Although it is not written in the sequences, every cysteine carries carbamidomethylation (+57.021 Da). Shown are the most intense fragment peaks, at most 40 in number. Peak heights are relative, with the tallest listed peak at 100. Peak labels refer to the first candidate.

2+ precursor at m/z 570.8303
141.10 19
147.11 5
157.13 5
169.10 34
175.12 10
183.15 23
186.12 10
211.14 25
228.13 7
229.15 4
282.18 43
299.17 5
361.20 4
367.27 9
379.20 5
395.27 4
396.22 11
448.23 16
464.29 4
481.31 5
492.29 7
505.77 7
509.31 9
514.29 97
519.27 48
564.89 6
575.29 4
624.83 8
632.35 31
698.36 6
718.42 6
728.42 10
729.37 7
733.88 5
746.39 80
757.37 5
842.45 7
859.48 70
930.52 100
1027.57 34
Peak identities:
175.12 → y1
361.20 → y2
448.23 → y3
519.27 → y4
632.35 → y5
746.39 → y6
859.48 → y7
930.52 → y8
1027.57 → y9
514.29 → y9++
211.14 → b2
282.18 → b3
395.27 → b4
509.31 → b5
729.37 → y6-NH3
842.45 → y7-NH3
505.77 → y9-NH3++
183.15 → a2
367.27 → a4
481.31 → a5
141.10 → int PA-CO
169.10 → int PA
228.13 → int LN
299.17 → int ALN
396.22 → int PALN
Shortlist:
- LPALNLASWR [0.99]
Modifications: none
Formula: C53H85N15O13
Monoisotopic mass: 1139.6451 Da
Bond coverage: 9 of 9
Source protein: Myeloperoxidase (MPO, P05164)
Residues: 733-742
Taxon: Homo sapiens
Precursor neutral mass: 1139.646 Da
Order not shown by the fragments: none

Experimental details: organism=Homo sapiens. The sample: strain: NB4; material: cells; medium: RPMI-1640; method: label-free nanoLC-MS/MS, Q Exactive, Top10 HCD. Fragmentation = HCD.